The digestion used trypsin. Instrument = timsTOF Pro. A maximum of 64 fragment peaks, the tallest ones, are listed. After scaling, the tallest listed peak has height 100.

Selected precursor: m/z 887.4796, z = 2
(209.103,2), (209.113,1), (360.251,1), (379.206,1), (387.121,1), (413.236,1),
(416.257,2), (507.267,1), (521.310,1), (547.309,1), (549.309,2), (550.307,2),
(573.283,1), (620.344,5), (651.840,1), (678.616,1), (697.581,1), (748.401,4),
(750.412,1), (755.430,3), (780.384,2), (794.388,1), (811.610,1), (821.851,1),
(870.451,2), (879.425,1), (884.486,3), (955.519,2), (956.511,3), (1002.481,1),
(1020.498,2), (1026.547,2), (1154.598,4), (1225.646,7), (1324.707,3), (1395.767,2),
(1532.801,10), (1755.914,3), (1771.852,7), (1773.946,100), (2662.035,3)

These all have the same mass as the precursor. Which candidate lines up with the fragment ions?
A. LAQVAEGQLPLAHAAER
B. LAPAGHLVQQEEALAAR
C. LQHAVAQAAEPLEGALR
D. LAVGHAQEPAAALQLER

C: LQHAVAQAAEPLEGALR. b and y ion matches: 0 for A, 1 for B, 13 for C and 2 for D.

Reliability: high
What each peak is: 379.206 b3 | 416.257 y4 | 549.309 b5 | 620.344 b6 | 748.401 b7 | 755.430 y7 | 884.486 y8 | 955.519 y9 | 1002.481 b10-NH3 | 1026.547 y10 | 1154.598 y11 | 1225.646 y12 | 1324.707 y13 | 1532.801 y15 | 1773.946 parent